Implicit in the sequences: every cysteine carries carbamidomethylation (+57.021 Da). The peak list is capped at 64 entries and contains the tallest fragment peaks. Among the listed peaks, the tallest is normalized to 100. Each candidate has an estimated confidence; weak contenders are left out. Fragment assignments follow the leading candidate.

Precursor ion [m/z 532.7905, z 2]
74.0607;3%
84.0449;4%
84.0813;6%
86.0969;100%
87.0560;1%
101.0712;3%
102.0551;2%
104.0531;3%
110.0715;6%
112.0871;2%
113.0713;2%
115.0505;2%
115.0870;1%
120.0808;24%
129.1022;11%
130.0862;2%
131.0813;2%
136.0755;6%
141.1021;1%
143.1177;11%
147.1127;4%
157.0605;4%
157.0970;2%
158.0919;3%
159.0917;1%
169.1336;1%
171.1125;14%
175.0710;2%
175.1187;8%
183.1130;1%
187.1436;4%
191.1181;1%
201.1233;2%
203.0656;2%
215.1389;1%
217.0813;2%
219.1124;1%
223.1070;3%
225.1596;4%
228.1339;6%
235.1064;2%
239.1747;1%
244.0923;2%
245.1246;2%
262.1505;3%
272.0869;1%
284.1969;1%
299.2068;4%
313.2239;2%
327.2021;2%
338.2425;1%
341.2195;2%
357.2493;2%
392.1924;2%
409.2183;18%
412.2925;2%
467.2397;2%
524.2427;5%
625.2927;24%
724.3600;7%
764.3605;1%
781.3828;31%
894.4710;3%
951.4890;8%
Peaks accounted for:
Imm-T 74.0607
Imm-L/I 86.0969
Imm-R-17 112.0871
Imm-F 120.0808
int(GV-28) 129.1022
a2 143.1177
int(GV) 157.0970
y1-17 158.0919
b2 171.1125
y1 175.1187
int(VT-18) 183.1130
int(VT) 201.1233
int(TD) 217.0813
int(GLG) 228.1339
int(FS) 235.1064
y2-17 245.1246
y2 262.1505
b3 284.1969
a4 313.2239
int(GLGV) 327.2021
b4 341.2195
y3-17 392.1924
y3 409.2183
y9-18^2 467.2397
y4 524.2427
y5 625.2927
y6 724.3600
y7-17 764.3605
y7 781.3828
y8 894.4710
y9 951.4890
Proposed sequence: LGLGVTDFSR (confidence 99%)
Modifications: none
Molecular formula: C47H77N13O15
Theoretical neutral mass: 1063.5662 Da
Precursor error: +0.2 ppm
Backbone bonds with an ion: 9 of 9
Protein: Myosin-14 (MYH14, Q7Z406)
Location: 404-413
Neutral mass: 1063.566 Da
Order taken from the database: none

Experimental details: The specimen is from Homo sapiens. Sample conditions: material: colon mucosa biopsy (sigmoid); clinical group: ulcerative colitis (non-inflamed tissue); method: nanoLC C18, Q Exactive Plus, positive DDA, label-free. Fragmentation = HCD.